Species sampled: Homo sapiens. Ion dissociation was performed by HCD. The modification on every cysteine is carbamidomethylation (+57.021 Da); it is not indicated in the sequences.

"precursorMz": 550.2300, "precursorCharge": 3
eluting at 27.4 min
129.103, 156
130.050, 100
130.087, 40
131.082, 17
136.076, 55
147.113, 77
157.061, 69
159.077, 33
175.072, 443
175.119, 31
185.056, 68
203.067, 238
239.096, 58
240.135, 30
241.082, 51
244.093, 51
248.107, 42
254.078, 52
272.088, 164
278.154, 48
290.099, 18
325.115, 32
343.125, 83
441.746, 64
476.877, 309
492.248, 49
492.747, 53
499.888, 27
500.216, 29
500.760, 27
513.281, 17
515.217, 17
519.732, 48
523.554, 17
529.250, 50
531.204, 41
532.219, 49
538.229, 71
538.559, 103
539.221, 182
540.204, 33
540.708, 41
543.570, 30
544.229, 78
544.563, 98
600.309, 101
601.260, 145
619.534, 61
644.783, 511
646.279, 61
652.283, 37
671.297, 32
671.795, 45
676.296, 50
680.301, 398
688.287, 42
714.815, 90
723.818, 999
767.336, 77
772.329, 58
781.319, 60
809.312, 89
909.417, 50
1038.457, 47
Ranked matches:
1) DSSASYEKENEMMK [90%]
Theoretical neutral mass: 1647.6756 Da | Precursor error: -4.5 ppm | Share of listed intensity explained: 67% | Source protein: DNA-binding protein Ikaros (IKZF1, Q13422) | Protein positions: 294-307 | Protein's organism: Homo sapiens
Marked peaks: {"y1": 147.113, "y2": 278.154, "y4": 538.229, "y5": 652.283, "y6": 781.319, "y7": 909.417, "y8": 1038.457, "y8^2+": 519.732, "y9^2+": 601.260, "y10^2+": 644.783, "y11^2+": 680.301, "y12^2+": 723.818, "y13^2+": 767.336, "b2": 203.067, "b3": 290.099, "y1-18": 129.103, "y1-17": 130.087, "y11-18^2+": 671.297, "y11-17^2+": 671.795, "y12-18^2+": 714.815, "b2-18": 185.056, "b3-18": 272.088, "b4-18": 343.125, "a2": 175.072, "precursor-18^3+": 544.229, "precursor-17^3+": 544.563, "internal SA-28": 131.082, "internal SA": 159.077, "internal EN": 244.093, "imm(Y)": 136.076}